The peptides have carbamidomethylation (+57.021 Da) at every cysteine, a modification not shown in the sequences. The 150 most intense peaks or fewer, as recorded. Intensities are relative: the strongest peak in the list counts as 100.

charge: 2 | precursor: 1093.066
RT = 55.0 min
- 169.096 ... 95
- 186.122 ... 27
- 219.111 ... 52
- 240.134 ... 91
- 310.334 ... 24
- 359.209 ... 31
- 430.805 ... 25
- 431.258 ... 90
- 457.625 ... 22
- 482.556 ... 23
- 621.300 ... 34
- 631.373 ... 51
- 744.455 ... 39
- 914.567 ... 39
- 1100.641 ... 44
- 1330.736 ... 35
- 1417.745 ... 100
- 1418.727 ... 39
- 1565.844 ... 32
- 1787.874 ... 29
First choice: AFYPAAFSTEADGLITVANVK [0.90]
Modified residues: none
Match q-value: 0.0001
From protein: subtilisin (TGGT1_204050, S7UVC6)
Residues: 416-436
Taxon: Toxoplasma gondii
Measured neutral mass: 2184.117 Da
Residues whose order the peaks leave open: A1-F2, Y3-A6, S8-D12, G13-L14, T16-V17, A18-K21
Peak identities: 431.26: y(4)+, 631.37: y(6)+, 744.46: y(7)+, 914.57: y(9)+, 1417.75: y(14)+, 219.11: b(2)+, 621.30: b(6)+, 169.10: internal PA, 240.13: internal PAA

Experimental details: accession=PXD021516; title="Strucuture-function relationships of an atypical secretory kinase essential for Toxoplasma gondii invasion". Species of origin: Toxoplasma gondii GT1. RON4 immunoprecipitate run into SDS-PAGE gel, in-gel trypsin digestion, nanoLC (Easy nLC 1000, C18) on Q Exactive Plus Orbitrap. Enzyme used for proteolysis: trypsin. Data were collected on Q Exactive Plus.